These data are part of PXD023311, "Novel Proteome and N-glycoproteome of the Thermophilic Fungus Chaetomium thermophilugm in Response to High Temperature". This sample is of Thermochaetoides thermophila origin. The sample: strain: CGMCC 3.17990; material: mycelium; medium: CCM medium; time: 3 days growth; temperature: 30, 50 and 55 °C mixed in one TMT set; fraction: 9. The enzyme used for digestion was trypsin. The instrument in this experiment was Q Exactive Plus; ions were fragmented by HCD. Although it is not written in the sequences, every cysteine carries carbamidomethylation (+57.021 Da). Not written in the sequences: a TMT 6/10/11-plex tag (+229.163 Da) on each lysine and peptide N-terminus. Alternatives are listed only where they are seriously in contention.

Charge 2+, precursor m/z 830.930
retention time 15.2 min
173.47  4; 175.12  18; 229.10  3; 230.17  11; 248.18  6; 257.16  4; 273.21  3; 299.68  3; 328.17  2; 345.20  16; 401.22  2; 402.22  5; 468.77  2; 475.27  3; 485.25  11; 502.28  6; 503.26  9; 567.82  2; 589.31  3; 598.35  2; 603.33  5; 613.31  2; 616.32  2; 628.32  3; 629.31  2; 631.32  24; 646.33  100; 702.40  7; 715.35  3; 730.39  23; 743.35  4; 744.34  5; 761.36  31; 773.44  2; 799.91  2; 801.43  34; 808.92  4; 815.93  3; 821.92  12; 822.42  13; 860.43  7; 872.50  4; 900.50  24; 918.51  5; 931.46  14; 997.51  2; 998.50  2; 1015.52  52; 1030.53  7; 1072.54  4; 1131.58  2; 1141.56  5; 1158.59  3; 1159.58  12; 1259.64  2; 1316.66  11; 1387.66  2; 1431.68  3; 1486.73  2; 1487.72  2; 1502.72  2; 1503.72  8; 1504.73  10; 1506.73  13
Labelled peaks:
175.12: y1 +R
502.28: y4 +PMV
589.31: y5 +S
646.33: y6 +G
761.36: y7 +N(deam)
860.43: y8 +V
931.46: y9 +A
1030.53: y10 +V
1158.59: y11 +Q
1259.64: y12 +T
1316.66: y13 +G
345.20: b1 +D
402.22: b2 +G
503.26: b3 +T
631.32: b4 +Q
730.39: b5 +V
801.43: b6 +A
900.50: b7 +V
1015.52: b8 +N(deam)
1072.54: b9 +G
1159.58: b10 +S
1387.66: b12 +PM
1486.73: b13 +V
257.16: y2-NH3
628.32: y6-H2O
743.35: y7-H2O
744.34: y7-NH3
485.25: b3-H2O
613.31: b4-H2O
997.51: b8-H2O
998.50: b8-NH3
1141.56: b10-H2O
475.27: a3
603.33: a4
702.40: a5
773.44: a6
872.50: a7
1131.58: a10
821.92: p-H2O²⁺
822.42: p-NH3²⁺
229.10: internal PM
328.17: internal PMV
230.17: whole tag
1487.72: b13 M+1
Ranked matches:
1) DGTQVAVN(deam)GSPMVR 0.99
Modifications: deamidation on N8
Formula: C66[13C]4H118N19[15N]O24S
Explained intensity: 86%
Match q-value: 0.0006
Observed mass: 1659.845 Da
Residues the ladder does not order: P11-M12